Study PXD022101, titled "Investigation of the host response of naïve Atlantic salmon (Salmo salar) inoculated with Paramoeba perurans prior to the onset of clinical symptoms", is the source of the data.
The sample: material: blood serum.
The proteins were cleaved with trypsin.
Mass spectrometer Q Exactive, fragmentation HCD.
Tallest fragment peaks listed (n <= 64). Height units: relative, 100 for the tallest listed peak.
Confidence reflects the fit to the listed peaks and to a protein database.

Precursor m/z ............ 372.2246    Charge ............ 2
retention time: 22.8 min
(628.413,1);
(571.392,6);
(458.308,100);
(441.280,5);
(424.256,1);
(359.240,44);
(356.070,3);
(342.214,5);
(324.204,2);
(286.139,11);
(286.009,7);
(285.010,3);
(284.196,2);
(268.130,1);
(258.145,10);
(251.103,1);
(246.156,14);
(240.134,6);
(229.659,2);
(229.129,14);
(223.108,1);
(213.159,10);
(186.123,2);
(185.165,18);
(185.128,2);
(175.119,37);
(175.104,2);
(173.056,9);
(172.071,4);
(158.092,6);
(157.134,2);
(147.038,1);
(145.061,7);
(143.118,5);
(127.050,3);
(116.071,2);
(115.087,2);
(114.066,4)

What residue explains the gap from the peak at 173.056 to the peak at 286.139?
A gap of 113.083 fits leucine or isoleucine (L/I), residue mass 113.084.

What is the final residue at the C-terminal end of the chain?
Arginine [R].

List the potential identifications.
DGIVLAR
P(correct): 0.99
Other possibilities: none

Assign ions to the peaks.
458.308: y4 | 359.240: y3 | 175.119: y1 | 185.165: int(IV-28) | 246.156: y2 | 229.129: y2-17 | 286.139: b3 | 213.159: int(IV) | 258.145: a3 | 173.056: b2 | 145.061: a2 | 571.392: y5 | 158.092: y1-17 | 441.280: y4-17 | 342.214: y3-17 | 284.196: int(VLA) | 229.659: y4^2+ | 185.128: int(LA) | 157.134: int(LA-28) | 268.130: b3-18 | 628.413: y6

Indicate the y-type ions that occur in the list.
y1, y2, y3, y4, y5 and y6.

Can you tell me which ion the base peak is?
m/z 458.308, ion y4, the last 4 residues (VLAR), charge 1+.